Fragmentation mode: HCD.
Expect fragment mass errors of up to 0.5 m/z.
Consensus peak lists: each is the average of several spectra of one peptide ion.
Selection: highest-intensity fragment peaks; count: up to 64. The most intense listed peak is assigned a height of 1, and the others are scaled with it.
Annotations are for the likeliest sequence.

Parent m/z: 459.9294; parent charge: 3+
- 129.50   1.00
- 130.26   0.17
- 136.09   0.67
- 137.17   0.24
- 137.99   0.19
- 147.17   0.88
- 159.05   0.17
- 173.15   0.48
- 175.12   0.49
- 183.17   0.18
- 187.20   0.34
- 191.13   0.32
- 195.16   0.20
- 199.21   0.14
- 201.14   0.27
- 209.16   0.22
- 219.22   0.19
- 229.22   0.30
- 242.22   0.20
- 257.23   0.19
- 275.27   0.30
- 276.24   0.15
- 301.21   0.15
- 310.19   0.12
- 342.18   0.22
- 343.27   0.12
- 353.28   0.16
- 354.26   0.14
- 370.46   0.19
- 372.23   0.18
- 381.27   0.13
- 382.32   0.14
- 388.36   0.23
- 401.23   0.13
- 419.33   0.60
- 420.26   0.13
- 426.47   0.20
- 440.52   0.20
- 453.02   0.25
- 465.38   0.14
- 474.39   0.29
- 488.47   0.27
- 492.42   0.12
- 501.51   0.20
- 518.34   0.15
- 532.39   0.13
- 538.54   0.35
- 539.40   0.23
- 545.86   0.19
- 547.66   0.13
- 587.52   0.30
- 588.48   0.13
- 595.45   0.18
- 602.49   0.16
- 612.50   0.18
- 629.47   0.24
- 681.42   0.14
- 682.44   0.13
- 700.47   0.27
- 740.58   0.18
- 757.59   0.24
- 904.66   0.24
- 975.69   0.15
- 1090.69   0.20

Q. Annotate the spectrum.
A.
147.17 → y1
175.12 → b2
257.23 → y2-H2O
275.27 → y2
388.36 → y3
453.02 → y7++
474.39 → b5
488.47 → y8++
501.51 → y4
545.86 → y9++
602.49 → y10++
612.50 → y5-NH3
629.47 → y5
757.59 → y6
904.66 → y7
975.69 → y8
1090.69 → y9

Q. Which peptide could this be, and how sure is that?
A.
  SSLDAFQQILKK (confidence 99%)

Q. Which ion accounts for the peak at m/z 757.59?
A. You are looking at y6 at m/z 757.59, which corresponds to the last 6 residues (QQILKK), charge 1+.